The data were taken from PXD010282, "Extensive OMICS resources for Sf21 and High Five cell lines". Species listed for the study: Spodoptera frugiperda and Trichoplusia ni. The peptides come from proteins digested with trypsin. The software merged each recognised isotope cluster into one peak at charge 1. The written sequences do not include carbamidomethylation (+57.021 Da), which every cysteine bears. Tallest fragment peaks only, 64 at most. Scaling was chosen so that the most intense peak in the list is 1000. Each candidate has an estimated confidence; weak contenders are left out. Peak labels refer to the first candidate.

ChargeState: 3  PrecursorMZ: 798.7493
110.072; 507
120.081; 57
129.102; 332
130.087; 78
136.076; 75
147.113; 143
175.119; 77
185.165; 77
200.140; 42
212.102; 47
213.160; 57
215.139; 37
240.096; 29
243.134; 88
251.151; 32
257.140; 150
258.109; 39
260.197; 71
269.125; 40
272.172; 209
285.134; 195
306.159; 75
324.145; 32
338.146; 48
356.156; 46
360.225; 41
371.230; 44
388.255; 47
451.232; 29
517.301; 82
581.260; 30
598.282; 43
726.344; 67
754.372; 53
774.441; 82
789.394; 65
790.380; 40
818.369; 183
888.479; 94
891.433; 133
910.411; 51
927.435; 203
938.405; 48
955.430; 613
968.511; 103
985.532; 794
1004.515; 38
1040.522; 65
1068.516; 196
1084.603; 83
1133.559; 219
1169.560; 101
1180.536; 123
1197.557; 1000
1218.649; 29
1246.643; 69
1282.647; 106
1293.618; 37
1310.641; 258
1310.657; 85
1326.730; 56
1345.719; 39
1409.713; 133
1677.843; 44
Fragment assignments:
| m/z | ion |
|---|---|
| 147.113 | y1 |
| 260.197 | y2 |
| 388.255 | y3 |
| 517.301 | y4 |
| 774.441 | y7 |
| 888.479 | y8 |
| 985.532 | y9 |
| 1084.603 | y10 |
| 1326.730 | y12 |
| 200.140 | b2 |
| 818.369 | b7 |
| 955.430 | b8 |
| 1068.516 | b9 |
| 1197.557 | b10 |
| 1310.641 | b11 |
| 1409.713 | b12 |
| 129.102 | y1-H2O |
| 130.087 | y1-NH3 |
| 371.230 | y3-NH3 |
| 968.511 | y9-NH3 |
| 754.372 | b7-CH4SO |
| 891.433 | b8-CH4SO |
| 938.405 | b8-NH3 |
| 1004.515 | b9-CH4SO |
| 1133.559 | b10-CH4SO |
| 1180.536 | b10-NH3 |
| 1246.643 | b11-CH4SO |
| 1293.618 | b11-NH3 |
| 1345.719 | b12-CH4SO |
| 790.380 | a7 |
| 927.435 | a8 |
| 1040.522 | a9 |
| 1169.560 | a10 |
| 1282.647 | a11 |
| 185.165 | int(IV-CO) |
| 212.102 | int(PN) |
| 213.160 | int(IV) |
| 215.139 | int(IE-CO) |
| 240.096 | int(EQ-H2O) |
| 243.134 | int(IE) |
| 251.151 | int(HI) |
| 258.109 | int(EQ) |
| 269.125 | int(PNG) |
| 356.156 | int(PNGS) |
| 598.282 | int(PNGSIE) |
| 110.072 | immonium H |
ID: KAEEM[Oxidation]NVHIEIVPNGSIEQLK
Confidence: 0.99
Formula: C103H172N28O35S; Bond coverage: 13 of 20; From protein: Uncharacterized protein LOC118265177 (LOC118265177, A0A9R0E6A1); Organism: Spodoptera frugiperda; Neutral mass: 2393.226 Da; Order not shown by the fragments: K1-A2, E3-V7, G15-I17